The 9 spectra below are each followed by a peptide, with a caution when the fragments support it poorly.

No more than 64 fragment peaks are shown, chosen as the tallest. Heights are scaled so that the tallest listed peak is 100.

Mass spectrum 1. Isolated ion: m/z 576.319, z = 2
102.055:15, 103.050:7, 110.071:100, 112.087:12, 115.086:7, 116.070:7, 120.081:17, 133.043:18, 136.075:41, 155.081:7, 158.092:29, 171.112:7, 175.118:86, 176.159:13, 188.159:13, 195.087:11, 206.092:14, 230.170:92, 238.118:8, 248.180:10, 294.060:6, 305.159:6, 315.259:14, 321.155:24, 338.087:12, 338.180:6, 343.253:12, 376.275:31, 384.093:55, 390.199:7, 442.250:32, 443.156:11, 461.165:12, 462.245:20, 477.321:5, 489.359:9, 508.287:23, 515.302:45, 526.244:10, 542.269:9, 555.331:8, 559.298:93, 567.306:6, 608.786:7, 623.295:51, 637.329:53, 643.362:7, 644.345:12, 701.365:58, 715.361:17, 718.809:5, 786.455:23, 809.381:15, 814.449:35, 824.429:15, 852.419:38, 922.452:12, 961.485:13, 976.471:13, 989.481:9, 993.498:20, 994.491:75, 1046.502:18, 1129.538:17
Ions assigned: y1 at 175.118, y2 at 338.180, y4 at 508.287, y5 at 637.329, y7 at 809.381, b1 at 343.253, b3 at 515.302, b4 at 644.345, b5 at 701.365, b6 at 814.449, y1-NH3 at 158.092, y2-NH3 at 321.155, a1 at 315.259, a6 at 786.455, precursor-H2O(2+) at 567.306, imm(E) at 102.055, imm(R-NH3) at 112.087, imm(Y) at 136.075, cleaved tag at 230.170
Rank 1: [+229.1629]-LGDEGIYR - 85%
Formula: C48[13C]4H83N12[15N]O16
Share of listed intensity explained: 41%
Backbone bonds with an ion: 6 of 7
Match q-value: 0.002

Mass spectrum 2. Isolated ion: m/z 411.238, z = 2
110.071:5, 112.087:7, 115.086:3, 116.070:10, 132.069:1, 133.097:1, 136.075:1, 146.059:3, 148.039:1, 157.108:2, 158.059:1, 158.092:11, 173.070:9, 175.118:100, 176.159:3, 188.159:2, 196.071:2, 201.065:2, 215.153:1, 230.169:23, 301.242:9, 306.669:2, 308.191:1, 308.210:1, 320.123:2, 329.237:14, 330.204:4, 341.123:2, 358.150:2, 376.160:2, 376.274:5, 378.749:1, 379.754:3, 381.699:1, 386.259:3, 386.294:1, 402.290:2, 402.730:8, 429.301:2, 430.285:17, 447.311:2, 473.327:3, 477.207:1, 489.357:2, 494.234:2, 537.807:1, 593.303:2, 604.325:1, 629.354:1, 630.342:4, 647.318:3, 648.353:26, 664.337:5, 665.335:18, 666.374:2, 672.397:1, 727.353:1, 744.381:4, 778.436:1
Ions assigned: none made
Rank 1: unassigned

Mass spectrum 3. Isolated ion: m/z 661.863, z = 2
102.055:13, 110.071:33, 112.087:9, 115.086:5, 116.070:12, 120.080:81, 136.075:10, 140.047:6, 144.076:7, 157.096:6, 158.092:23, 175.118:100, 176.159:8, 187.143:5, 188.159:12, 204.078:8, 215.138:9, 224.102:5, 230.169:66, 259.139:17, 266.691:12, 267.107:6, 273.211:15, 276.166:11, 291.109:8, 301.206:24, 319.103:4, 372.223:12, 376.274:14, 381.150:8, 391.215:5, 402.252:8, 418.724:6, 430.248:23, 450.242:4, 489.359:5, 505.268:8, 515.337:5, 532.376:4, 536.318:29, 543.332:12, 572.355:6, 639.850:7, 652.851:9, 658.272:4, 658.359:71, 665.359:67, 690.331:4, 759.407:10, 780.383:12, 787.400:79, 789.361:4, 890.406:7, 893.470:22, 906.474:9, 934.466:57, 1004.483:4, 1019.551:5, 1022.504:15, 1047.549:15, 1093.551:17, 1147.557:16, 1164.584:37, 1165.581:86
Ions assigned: none made
Rank 1: no reliable match

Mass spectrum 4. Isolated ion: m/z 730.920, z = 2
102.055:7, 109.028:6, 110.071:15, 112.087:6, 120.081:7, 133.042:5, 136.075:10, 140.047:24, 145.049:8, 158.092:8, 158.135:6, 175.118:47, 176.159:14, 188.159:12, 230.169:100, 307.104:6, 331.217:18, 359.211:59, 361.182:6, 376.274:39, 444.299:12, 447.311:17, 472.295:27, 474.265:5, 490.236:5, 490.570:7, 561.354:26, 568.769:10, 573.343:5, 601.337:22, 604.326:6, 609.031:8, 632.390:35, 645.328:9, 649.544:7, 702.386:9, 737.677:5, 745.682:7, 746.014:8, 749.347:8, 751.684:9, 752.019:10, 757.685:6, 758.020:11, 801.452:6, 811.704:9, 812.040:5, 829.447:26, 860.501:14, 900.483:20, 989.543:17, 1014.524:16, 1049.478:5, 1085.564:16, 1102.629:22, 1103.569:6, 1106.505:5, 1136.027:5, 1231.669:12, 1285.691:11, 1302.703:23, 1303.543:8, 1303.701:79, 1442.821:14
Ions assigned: y1 at 376.274, y3 at 632.390, y5 at 860.501, y6 at 989.543, y7 at 1102.629, b1 at 359.211, b2 at 472.295, b3 at 601.337, b5 at 829.447, b7 at 1085.564, a1 at 331.217, a2 at 444.299, a3 at 573.343, a5 at 801.452, imm(E) at 102.055, cleaved tag at 230.169
Rank 1: [+229.1629]-ELEDLQQK[+229.1629] - 60%

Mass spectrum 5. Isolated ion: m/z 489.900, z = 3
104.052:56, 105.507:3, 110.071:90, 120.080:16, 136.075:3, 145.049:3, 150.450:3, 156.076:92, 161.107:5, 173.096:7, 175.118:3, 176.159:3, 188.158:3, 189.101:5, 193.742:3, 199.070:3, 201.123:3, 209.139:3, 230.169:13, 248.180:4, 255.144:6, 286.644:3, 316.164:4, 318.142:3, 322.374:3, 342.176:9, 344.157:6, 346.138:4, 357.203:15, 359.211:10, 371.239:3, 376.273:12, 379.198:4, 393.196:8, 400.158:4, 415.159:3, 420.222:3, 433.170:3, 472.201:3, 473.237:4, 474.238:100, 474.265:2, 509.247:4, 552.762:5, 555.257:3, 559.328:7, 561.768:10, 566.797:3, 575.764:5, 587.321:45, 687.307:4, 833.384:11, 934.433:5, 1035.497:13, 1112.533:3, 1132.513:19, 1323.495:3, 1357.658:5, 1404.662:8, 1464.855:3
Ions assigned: none made
Rank 1: not identified

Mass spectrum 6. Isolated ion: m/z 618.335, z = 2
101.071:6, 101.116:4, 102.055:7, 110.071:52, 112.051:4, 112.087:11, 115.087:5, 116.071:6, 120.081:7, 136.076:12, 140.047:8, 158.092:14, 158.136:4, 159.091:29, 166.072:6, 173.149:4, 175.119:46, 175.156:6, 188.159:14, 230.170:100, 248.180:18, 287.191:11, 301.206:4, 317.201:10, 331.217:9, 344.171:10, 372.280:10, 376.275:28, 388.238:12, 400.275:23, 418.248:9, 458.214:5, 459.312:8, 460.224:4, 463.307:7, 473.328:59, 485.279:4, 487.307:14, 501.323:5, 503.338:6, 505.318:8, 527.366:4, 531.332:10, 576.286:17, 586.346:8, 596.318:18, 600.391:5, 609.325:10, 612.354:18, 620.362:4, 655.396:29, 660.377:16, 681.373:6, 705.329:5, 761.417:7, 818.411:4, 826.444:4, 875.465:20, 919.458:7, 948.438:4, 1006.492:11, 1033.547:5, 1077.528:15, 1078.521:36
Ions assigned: y1 at 175.119, y4 at 576.286, y5 at 705.329, y6 at 818.411, y7 at 919.458, b1 at 317.201, b2 at 418.248, b3 at 531.332, b4 at 660.377, b5 at 761.417, b6 at 875.465, y1-NH3 at 158.092, y2-NH3 at 344.171, y3-NH3 at 458.214, a3 at 503.338, precursor-H2O(2+) at 609.325, imm(E) at 102.055, imm(R-NH3) at 112.087, imm(W) at 159.091, cleaved tag at 230.170
Rank 1: [+229.1629]-STIETNWR - 98%
Formula: C51[13C]4H87N14[15N]O17
Share of listed intensity explained: 39%
Backbone bonds with an ion: 7 of 7
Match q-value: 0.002

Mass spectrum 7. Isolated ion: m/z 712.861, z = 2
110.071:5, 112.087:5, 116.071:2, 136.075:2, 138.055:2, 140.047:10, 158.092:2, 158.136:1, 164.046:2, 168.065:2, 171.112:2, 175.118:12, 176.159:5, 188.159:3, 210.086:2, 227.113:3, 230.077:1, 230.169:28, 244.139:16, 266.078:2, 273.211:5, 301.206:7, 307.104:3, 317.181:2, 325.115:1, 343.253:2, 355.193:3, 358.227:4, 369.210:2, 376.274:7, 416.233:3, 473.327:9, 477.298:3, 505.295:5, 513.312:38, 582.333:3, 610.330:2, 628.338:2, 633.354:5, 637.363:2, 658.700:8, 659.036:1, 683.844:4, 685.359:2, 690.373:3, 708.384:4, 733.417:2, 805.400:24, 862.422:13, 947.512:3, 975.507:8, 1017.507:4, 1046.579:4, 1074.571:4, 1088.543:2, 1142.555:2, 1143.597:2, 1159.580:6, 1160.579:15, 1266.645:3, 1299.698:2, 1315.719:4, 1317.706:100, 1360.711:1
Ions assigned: none made
Rank 1: unidentified

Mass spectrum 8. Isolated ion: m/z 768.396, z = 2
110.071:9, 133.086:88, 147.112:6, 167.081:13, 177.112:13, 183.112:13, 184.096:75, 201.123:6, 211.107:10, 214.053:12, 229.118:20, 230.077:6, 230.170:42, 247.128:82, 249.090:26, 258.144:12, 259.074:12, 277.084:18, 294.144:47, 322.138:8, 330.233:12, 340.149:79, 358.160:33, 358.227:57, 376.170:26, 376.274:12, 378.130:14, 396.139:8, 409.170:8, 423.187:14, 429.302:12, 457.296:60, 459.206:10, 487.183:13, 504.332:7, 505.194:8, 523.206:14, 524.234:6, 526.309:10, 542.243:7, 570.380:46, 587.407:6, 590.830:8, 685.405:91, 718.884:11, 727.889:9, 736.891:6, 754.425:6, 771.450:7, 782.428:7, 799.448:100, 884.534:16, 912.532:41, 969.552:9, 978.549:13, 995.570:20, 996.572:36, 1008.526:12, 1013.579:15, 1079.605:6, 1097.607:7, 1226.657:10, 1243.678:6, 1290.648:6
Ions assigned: none made
Rank 1: no reliable match

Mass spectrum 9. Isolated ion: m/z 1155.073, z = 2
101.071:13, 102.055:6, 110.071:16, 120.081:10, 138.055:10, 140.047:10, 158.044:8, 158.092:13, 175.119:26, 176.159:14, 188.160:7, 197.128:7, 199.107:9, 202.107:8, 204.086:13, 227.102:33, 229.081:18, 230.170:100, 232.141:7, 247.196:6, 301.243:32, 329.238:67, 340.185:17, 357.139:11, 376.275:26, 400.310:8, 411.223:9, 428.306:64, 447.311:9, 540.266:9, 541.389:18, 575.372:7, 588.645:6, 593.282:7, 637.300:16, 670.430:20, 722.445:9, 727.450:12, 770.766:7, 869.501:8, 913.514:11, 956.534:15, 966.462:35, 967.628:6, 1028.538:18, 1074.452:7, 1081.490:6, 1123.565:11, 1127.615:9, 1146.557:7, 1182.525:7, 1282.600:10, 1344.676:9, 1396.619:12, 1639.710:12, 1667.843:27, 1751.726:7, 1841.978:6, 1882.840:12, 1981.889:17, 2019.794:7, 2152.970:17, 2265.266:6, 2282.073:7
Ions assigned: y1 at 175.119, y2 at 232.141, y6 at 637.300, y9 at 966.462, y10 at 1081.490, y11 at 1182.525, y13 at 1396.619, y16 at 1639.710, b1 at 329.238, b2 at 428.306, b3 at 541.389, b4 at 670.430, b5 at 727.450, b7 at 913.514, b8 at 1028.538, b9 at 1127.615, y1-NH3 at 158.092, y17-NH3 at 1751.726, a1 at 301.243, a2 at 400.310, precursor-NH3(2+) at 1146.557, imm(E) at 102.055, imm(F) at 120.081, cleaved tag at 230.170
Rank 1: [+229.1629]-VVIEGADDVTDSLENSFGGR - 99%
Formula: C95[13C]4H158N25[15N]O37
Share of listed intensity explained: 54%
Backbone bonds with an ion: 13 of 19
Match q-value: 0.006

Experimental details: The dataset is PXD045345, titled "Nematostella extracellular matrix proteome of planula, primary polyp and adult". Species sampled: Nematostella vectensis. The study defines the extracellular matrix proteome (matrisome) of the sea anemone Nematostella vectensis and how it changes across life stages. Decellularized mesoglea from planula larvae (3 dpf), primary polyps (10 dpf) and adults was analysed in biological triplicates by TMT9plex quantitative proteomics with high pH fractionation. Proteolysis: trypsin. Acquisition instrument: Q Exactive.